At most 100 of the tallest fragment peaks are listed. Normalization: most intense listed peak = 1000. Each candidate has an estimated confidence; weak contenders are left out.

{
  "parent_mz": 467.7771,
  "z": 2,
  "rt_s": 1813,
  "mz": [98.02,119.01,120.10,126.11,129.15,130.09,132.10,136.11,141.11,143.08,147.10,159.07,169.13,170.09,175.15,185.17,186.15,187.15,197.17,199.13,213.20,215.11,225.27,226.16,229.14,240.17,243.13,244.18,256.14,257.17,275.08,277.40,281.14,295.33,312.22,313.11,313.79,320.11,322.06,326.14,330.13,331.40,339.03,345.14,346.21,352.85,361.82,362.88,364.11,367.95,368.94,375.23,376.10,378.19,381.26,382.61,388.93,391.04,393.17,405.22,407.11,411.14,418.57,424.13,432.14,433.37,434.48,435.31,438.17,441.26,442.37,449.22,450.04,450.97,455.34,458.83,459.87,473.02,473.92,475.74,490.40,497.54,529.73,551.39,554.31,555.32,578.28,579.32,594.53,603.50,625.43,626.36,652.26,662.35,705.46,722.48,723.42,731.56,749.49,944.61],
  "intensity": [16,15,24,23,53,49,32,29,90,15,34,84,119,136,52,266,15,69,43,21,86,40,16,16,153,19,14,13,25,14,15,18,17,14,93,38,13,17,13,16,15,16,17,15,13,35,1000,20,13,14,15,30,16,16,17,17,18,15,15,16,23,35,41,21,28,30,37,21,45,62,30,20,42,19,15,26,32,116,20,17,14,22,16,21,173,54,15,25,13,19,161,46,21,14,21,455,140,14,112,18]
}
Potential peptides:
  VLPALEHR: secure, 99%
Molecular formula: C42H71N13O11
Intensity explained: 50%
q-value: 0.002
Protein's organism: Ruminiclostridium cellulolyticum
Fragment annotation:
y1	175.15
a2	185.17
b2	213.20
y2	312.22
y6++	361.82
y3	441.26
prec-H2O++	458.83
y4	554.31
y4 M+1	555.32
y5	625.43
y5 M+1	626.36
y6-NH3	705.46
y6	722.48
y6 M+1	723.42

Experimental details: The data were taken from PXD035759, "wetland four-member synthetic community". Recorded for this sample: organism: Ruminiclostridium cellulolyticum + Desulfovibrio vulgaris + Methanospirillum hungatei + Methanosaeta concilii; strain: H10 + Hildenborough + JF-1 + GP6; material: cells (quad-culture cell pellet); medium: modified VM medium with 10 g/L cellulose. Proteins were cut into peptides with trypsin. Fragment spectra were generated by HCD and measured on LTQ Orbitrap Elite. Fragment masses are of low resolution, good to about 0.5 m/z.